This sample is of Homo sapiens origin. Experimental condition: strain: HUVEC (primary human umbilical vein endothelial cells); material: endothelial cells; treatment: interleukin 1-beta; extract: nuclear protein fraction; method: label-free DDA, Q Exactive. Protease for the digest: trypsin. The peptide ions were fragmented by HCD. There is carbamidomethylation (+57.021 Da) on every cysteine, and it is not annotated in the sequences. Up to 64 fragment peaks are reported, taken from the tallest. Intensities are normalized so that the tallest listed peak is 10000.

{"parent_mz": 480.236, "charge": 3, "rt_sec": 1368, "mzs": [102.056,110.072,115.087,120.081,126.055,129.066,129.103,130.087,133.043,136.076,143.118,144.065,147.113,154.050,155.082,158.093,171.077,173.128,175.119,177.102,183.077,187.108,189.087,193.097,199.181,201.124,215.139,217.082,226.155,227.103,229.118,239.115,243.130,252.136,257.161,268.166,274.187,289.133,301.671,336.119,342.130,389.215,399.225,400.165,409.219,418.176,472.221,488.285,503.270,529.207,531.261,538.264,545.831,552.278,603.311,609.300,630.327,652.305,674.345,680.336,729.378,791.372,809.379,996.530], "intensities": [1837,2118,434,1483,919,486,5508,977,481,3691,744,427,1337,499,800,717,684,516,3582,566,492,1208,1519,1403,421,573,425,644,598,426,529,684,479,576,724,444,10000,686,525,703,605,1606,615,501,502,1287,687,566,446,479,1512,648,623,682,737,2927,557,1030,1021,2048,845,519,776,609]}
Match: CKELVEAGYDVR
Estimated probability: 0.90
PTMs: only the fixed ones | Formula: C61H99N17O21S | Monoisotopic mass: 1437.6922 Da | Matched intensity: 50% | Backbone bonds with an ion: 10 of 11 | Protein: Palmitoyltransferase ZDHHC13 (ZDHHC13, Q8IUH4) | Organism: Homo sapiens | Measured neutral mass: 1437.686 Da
Identified fragments:
ion	m/z
imm(E)	102.06
internal AG	129.07
a1	133.04
imm(Y)	136.08
y1-NH3	158.09
y1	175.12
internal VE-CO	201.12
internal VE	229.12
y2-NH3	257.16
y2	274.19
b2	289.13
internal GYD	336.12
y3	389.22
b3-H2O	400.17
b3	418.18
b4	531.26
y4	552.28
y5	609.30
b5	630.33
y6	680.34
y7-H2O	791.37
y7	809.38